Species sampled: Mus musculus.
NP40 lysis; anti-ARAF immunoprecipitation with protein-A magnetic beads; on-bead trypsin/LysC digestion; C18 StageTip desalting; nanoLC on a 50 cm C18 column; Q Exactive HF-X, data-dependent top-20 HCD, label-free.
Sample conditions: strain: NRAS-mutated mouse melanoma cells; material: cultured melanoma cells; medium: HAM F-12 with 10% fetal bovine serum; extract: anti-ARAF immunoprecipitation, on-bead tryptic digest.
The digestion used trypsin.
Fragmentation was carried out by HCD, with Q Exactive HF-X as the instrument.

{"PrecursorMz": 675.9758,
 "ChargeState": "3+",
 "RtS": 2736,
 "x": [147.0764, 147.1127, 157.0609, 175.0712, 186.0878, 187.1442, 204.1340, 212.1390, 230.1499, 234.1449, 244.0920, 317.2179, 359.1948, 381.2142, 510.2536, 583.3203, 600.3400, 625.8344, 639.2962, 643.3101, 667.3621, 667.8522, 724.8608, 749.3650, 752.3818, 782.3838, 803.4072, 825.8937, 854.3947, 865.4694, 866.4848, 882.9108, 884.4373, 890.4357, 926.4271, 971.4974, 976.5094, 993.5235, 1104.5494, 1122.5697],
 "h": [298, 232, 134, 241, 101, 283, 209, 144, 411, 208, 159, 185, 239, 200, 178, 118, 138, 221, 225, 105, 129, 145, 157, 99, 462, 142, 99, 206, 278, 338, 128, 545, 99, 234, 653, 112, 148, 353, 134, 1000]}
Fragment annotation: 147.11 = y1 +K; 204.13 = y2 +G; 317.22 = y3 +L; 803.41 = y7; 890.44 = y8 +S; 724.86 = y13++; 825.89 = y15++ +SD; 854.39 = y16++ +G; 882.91 = y17++ +G; 926.43 = y18++ +S; 175.07 = b2 +SS; 157.06 = b2-H2O; 244.09 = b3-H2O; 147.08 = a2
Best candidate: SSSGGSDSDRSISGWNELGK
Match confidence: confident
Theoretical neutral mass: 2024.9035 Da
Share of listed intensity explained: 38%
Bond coverage: 10 of 19
Likely interfering peptide: TKEQILEEFSK (2+), giving 230.15 = b2; 234.14 = y2; 359.19 = b3; 381.21 = y3; 510.25 = y4; 639.30 = y5; 752.38 = y6; 865.47 = y7; 971.50 = b8; 993.52 = y8; 1122.57 = y9